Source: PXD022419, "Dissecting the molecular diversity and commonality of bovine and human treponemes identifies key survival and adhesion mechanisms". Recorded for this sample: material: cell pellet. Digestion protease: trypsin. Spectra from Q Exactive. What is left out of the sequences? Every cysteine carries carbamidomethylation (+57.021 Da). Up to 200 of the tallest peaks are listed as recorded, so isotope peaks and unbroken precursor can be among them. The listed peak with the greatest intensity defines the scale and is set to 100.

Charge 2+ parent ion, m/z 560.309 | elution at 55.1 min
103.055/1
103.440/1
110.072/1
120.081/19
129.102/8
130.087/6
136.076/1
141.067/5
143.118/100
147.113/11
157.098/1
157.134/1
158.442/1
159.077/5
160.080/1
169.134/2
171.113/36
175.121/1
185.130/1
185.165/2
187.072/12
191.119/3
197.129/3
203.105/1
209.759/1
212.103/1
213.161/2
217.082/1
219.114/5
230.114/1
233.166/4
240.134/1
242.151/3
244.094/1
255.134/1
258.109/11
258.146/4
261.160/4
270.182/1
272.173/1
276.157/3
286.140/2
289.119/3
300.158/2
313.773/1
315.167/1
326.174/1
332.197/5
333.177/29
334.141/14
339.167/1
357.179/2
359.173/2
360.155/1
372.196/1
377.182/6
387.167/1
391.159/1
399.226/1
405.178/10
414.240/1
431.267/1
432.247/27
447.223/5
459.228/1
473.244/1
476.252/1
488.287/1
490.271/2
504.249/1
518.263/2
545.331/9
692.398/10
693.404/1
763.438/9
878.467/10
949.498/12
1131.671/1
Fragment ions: y1 at 147.113 | y2 at 276.157 | y3 at 333.177 | y4 at 432.247 | y5 at 545.331 | y6 at 692.398 | y7 at 763.438 | y8 at 878.467 | y9 at 949.498 | b2 at 171.113 | b3 at 242.151 | b4 at 357.179 | y1-H2O at 129.102 | y1-NH3 at 130.087 | y2-H2O at 258.146 | y3-H2O at 315.167 | y4-H2O at 414.240 | b4-H2O at 339.167 | a2 at 143.118 | internal-VG at 157.098 | internal-LA-CO at 157.134 | internal-AD-CO at 159.077 | internal-LA at 185.130 | internal-IV-CO at 185.165 | internal-AD at 187.072 | internal-AF-CO at 191.119 | internal-IV at 213.161 | internal-AF at 219.114 | internal-FI-CO at 233.166 | internal-ADA at 258.109 | internal-FI at 261.160 | internal-IVG at 270.182 | internal-VGE at 286.140 | internal-LAD at 300.158 | internal-AFI at 332.197 | internal-DAF at 334.141 | internal-IVGE at 399.226 | internal-ADAF at 405.178 | internal-AFIV at 431.267 | internal-DAFI at 447.223 | immonium F at 120.081 | internal-AD-CO M+1 at 160.080 | y6 M+1 at 693.404
Rank 1: GLADAFIVGEK (high, 99%)
Chemical formula: C51H82N12O16; Monoisotopic mass: 1118.5972 Da; Share of listed intensity explained: 90%; Bonds covered: 9 of 10; Residues the ladder does not order: G1-L2